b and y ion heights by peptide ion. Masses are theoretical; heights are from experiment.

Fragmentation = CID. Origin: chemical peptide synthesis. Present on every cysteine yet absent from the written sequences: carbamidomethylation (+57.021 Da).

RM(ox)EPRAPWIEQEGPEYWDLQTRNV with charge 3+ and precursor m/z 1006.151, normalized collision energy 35
343.674:231 b5 2+|379.192:96 b6 2+|388.230:44 y3|433.186:978 b3|489.278:89 y4
520.758:104 b8 2+|530.239:30 b4|577.300:100 b9 2+|641.822:708 b10 2+|662.320:46 y10 2+
730.421:5439 y6|739.357:268 y12 2+|757.377:21 b6|770.372:2382 b12 2+|798.883:332 b13 2+
803.878:67 y13 2+|845.448:397 y7|847.409:300 b14 2+|867.908:123 y14 2+|911.931:1425 b15 2+
932.429:250 y15 2+|1031.527:309 y8|1086.502:360 b17 2+|1144.016:4507 b18 2+|1166.056:91 y19 2+
1194.590:800 y9|1200.557:227 b19 2+|1244.106:237 y20 2+|1264.587:138 b20 2+|1282.636:119 b10
1292.633:10000 y21 2+|1315.111:120 b21 2+|1323.633:48 y10|1357.154:398 y22 2+|1393.161:197 b22 2+
1420.686:959 y11|1477.707:1548 y12|1539.737:28 b12|1606.750:70 y13|1734.808:327 y14
1976.935:23 y16

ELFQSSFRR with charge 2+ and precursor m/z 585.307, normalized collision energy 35
175.119:738 y1|243.134:790 b2|283.164:56 y4 2+|326.680:146 y5 2+|331.220:93 y2
390.202:224 b3|390.709:679 y6 2+|464.243:2324 y7 2+|478.288:487 y3|518.261:121 b4
520.785:10000 y8 2+|565.320:542 y4|605.293:107 b5|652.353:754 y5|692.325:59 b6
780.411:354 y6|839.393:48 b7|927.480:213 y7|995.495:2585 b8|1040.564:19 y8

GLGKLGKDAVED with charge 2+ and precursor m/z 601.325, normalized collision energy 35
171.113:154 b2|228.134:316 b3|263.087:1486 y2|327.719:50 b7 2+|356.229:1588 b4
362.156:428 y3|367.172:32 y7 2+|385.232:227 b8 2+|433.193:425 y4|469.313:4575 b5
470.285:2275 b10 2+|487.761:1174 y9 2+|516.272:5200 y10 2+|526.335:2255 b6|534.806:8569 b11 2+
548.220:317 y5|572.814:453 y11 2+|654.430:1473 b7|676.315:825 y6|733.336:7358 y7
769.457:4124 b8|840.494:2228 b9|846.420:7056 y8|939.562:10000 b10|974.515:318 y9
1031.537:1006 y10|1068.605:170 b11

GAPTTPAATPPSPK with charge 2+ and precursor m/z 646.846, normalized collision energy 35
226.119:17 b3|244.166:87 y2|327.166:109 b4|331.198:28 y3|349.198:5 y7 2+
384.716:6 y8 2+|428.214:1593 b5|428.250:1593 y4|433.243:23 y9 2+|483.766:102 y10 2+
525.267:1626 b6|525.303:1626 y5|534.290:20 y11 2+|582.817:10000 y12 2+|596.304:70 b7
626.351:407 y6|667.341:248 b8|697.388:121 y7|768.389:1118 b9|768.425:1118 y8
865.441:5088 b10|865.478:5088 y9|962.494:12 b11|966.525:458 y10|1049.526:217 b12
1067.573:132 y11|1146.579:16 b13|1164.626:60 y12

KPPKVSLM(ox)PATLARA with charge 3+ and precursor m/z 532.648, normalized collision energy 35
159.100:51 y3 2+|162.108:9 b3 2+|226.155:361 b2|246.156:123 y2|266.166:30 y5 2+
317.193:496 y3|319.205:69 b6 2+|323.208:185 b3|350.211:2030 y7 2+|423.729:687 y8 2+
430.277:854 y4|449.265:1561 b8 2+|451.303:281 b4|523.787:2341 y10 2+|531.325:14 y5
550.371:236 b5|573.321:96 y11 2+|583.834:502 b11 2+|602.362:687 y6|637.368:439 y12 2+
637.403:439 b6|640.376:117 b12 2+|675.894:196 b13 2+|685.895:4839 y13 2+|699.415:6685 y7
734.421:10000 y14 2+|750.487:334 b7|846.450:320 y8|897.523:624 b8|959.534:37 y9
994.575:35 b9|1046.566:59 y10|1065.613:23 b10|1145.635:82 y11